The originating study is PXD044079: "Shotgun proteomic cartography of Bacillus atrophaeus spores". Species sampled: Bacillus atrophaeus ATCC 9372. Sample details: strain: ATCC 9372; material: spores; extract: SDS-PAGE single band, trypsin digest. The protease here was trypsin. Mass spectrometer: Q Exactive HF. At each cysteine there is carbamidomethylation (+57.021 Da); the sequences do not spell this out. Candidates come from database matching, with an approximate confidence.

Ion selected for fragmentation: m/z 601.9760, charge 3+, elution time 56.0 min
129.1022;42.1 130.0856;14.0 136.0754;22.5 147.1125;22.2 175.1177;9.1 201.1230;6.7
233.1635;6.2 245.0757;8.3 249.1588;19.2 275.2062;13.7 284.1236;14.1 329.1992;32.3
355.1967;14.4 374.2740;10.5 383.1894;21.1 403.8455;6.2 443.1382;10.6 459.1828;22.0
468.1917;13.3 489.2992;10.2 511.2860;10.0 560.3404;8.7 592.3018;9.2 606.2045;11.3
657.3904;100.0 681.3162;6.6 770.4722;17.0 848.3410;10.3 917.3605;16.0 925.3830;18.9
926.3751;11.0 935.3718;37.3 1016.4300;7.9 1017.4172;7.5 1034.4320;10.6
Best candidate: (pyro)-QSDEYKNSVLPADVKK (secure)
Mods: cyclisation to pyroglutamate on the N-terminus
Molecular formula: C79H126N20O28
Calculated monoisotopic mass: 1802.9050 Da
Share of listed intensity explained: 82%
Cleavages seen: 11 of 15
Taxon: Bacillus atrophaeus
Precursor neutral mass: 1802.906 Da
Marked peaks: 147.1125 -> y1, 275.2062 -> y2, 374.2740 -> y3, 489.2992 -> y4, 560.3404 -> y5, 657.3904 -> y6, 329.1992 -> y6²⁺, 770.4722 -> y7, 443.1382 -> b4, 606.2045 -> b5, 848.3410 -> b7, 935.3718 -> b8, 468.1917 -> b8²⁺, 1034.4320 -> b9, 129.1022 -> y1-H2O, 130.0856 -> y1-NH3, 917.3605 -> b8-H2O, 459.1828 -> b8-H2O²⁺, 1016.4300 -> b9-H2O, 1017.4172 -> b9-NH3, 245.0757 -> internal DE, 284.1236 -> internal PAD, 383.1894 -> internal PADV, 511.2860 -> internal PADVK, 136.0754 -> Imm-Y